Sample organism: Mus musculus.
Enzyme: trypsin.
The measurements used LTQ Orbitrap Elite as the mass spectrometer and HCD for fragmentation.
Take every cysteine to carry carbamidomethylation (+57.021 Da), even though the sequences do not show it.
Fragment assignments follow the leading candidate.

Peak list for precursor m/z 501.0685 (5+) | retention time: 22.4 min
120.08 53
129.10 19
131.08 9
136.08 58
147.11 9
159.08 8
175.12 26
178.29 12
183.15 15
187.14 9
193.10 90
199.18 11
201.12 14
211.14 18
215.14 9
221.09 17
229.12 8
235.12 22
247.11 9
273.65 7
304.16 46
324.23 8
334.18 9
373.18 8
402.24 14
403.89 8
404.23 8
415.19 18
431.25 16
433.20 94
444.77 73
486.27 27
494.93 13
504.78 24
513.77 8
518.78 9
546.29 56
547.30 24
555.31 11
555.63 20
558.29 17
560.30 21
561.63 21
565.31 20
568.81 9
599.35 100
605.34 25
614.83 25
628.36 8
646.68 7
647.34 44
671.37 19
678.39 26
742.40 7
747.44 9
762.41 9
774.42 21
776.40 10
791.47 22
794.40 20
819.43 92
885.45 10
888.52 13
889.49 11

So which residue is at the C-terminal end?
That is arginine (R).

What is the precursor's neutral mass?
The m/z less the proton mass (1.00728), all multiplied by 5, is 2500.306 Da.

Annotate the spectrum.
- y1 +R, 175.12
- y2 +E, 304.16
- y3 +E, 433.20
- y4 +L, 546.29
- y4^2, 273.65
- y5 +T, 647.34
- y6 +F, 794.40
- y14^3, 561.63
- b2 +GY, 221.09
- b3 +L, 334.18
- b7, 819.43
- b13^2, 762.41
- y3-H2O, 415.19
- a2, 193.10
- LT-CO internal, 187.14
- DL-CO internal, 201.12
- LT internal, 215.14
- DL internal, 229.12
- PH internal, 235.12
- TRD internal, 373.18
- LTRD internal, 486.27
- immonium F, 120.08
- immonium Y, 136.08

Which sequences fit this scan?
GYLLTRDPHLNKDLAFTLEER
Match probability: 0.99

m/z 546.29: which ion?
Assignment for m/z 546.29: y4, i.e. the last 4 residues (LEER), charge 1+.